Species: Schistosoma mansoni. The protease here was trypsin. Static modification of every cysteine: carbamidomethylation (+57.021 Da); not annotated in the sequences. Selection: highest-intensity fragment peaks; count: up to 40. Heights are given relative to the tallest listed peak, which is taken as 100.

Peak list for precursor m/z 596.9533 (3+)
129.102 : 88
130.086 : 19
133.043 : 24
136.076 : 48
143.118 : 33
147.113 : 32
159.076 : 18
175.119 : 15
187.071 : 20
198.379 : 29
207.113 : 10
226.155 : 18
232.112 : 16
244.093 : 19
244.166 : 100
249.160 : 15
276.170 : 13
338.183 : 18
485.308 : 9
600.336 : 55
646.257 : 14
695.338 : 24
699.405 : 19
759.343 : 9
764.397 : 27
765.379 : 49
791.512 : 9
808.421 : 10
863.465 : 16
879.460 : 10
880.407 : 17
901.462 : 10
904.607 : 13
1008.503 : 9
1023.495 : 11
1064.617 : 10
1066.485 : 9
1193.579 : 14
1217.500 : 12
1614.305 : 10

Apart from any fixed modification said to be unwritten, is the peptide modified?
Yes. The peptide carries the following: deamidation on N12.

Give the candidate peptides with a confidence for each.
GKNECGIESDVN(deam)AGIPK (99%)

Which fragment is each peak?
129.102 y1-H2O | 130.086 y1-NH3 | 133.043 imm C(cam) | 147.113 y1 | 226.155 y2-H2O | 244.093 N(deam)AG internal | 244.166 y2 | 485.308 y5 | 600.336 y6 | 646.257 b6 | 699.405 y7 | 759.343 b7 | 901.462 y9

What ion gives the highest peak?
The signal at m/z 244.166 corresponds to y2, namely the last 2 residues (PK), charge 1+.

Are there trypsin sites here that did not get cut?
The missed-cleavage count is 1, with no cut after K2.

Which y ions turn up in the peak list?
y1, y2, y5, y6, y7 and y9.